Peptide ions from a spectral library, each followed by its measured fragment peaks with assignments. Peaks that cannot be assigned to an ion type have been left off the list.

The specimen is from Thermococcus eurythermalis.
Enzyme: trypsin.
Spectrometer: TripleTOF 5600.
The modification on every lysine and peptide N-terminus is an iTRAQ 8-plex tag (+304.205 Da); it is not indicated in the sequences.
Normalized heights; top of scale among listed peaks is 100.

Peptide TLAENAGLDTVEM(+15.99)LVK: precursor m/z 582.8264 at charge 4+
102.053	11	immonium E
286.141	12	internal GLD
406.258	24	b1
451.313	100	y1
491.343	14	a2
501.338	10	b2-H2O
519.352	20	b2
550.386	33	y2
590.372	58	b3
663.465	24	y3
719.422	56	b4
833.477	10	b5
904.502	9	b6
944.483	16	b7-NH3
961.520	21	b7
Reliability: high

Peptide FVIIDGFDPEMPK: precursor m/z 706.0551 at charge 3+
104.053	8	immonium M
320.125	12	internal DGF
424.288	10	a1
435.150	22	internal DGFD
451.319	49	y1
452.289	46	b1
523.349	17	a2
530.358	10	y2-H2O
548.367	20	y2
551.348	100	b2
636.444	6	a3
664.420	77	b3
679.406	19	y3
777.514	41	b4
808.463	6	y4
892.530	17	b5
905.493	20	y5
949.553	11	b6
1096.639	11	b7
1193.651	11	b8-H2O
1211.664	29	b8
1437.753	7	b10
Reliability: high

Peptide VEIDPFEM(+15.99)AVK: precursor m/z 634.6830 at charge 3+
102.054	3	immonium E
185.091	3	internal DP-CO
191.084	5	internal M(+15.99)A-CO
213.087	6	internal DP
217.132	15	internal PF-CO
219.078	2	internal M(+15.99)A
229.118	6	internal ID
245.127	8	internal PF
259.076	8	internal EM(+15.99)-H2O
277.084	5	internal EM(+15.99)
277.115	3	internal FE
305.209	10	whole tag
374.172	11	internal PFE
376.284	6	a1
404.279	35	b1
406.143	2	internal FEM(+15.99)-H2O
424.150	2	internal FEM(+15.99)
451.316	48	y1
505.326	5	a2
521.205	7	internal PFEM(+15.99)
533.321	48	b2
550.377	19	y2
618.407	3	a3
621.421	13	y3
646.403	16	b3
743.422	6	b4-H2O
761.431	100	b4
768.448	3	y4
833.494	3	y5-CH4SO
858.481	5	b5
879.482	2	y5-H2O
1005.556	7	b6
1134.587	4	b7
Reliability: high